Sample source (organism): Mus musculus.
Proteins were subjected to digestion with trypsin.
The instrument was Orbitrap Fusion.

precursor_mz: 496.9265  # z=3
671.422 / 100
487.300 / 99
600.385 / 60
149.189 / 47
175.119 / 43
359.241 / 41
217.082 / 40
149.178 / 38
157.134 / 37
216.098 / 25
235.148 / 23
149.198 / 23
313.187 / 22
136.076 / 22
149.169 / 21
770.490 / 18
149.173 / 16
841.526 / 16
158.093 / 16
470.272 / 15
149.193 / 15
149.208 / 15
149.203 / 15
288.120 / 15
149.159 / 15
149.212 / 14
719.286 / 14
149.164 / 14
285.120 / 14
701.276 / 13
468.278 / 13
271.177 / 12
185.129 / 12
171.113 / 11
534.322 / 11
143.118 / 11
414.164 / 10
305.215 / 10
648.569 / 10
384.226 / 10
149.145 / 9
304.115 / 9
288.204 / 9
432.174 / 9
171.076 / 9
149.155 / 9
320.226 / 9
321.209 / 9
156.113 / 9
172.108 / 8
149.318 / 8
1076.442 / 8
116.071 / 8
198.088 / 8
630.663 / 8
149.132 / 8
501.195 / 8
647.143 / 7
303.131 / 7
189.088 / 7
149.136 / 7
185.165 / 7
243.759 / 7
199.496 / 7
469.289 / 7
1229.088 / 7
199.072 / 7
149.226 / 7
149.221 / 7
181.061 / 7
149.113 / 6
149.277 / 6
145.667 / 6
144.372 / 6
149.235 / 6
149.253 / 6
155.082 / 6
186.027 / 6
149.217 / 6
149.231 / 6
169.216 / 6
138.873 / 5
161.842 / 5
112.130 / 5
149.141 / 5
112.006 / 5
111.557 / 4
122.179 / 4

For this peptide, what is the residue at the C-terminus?
Arginine (R).

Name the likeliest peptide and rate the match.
{"TDSQSEAVAIQAIR": 0.99}

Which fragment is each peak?
671.422: y(6) | 487.300: y(4) | 600.385: y(5) | 175.119: y(1) | 359.241: y(3) | 217.082: b(2) | 157.134: internal AI-CO | 216.098: internal SQ | 313.187: internal AIQ | 770.490: y(7) | 841.526: y(8) | 158.093: y(1)-NH3 | 470.272: y(4)-NH3 | 288.120: internal SEA | 719.286: b(7) | 285.120: internal SQS-H2O | 701.276: b(7)-H2O | 271.177: y(2)-NH3 | 185.129: internal AI | 171.113: internal AV | 143.118: internal AV-CO | 414.164: b(4)-H2O | 384.226: internal AIQA | 304.115: b(3) | 288.204: y(2) | 432.174: b(4) | 198.088: internal SQ-H2O | 501.195: b(5)-H2O | 303.131: internal SQS | 189.088: a(2) | 469.289: y(4)-H2O | 199.072: b(2)-H2O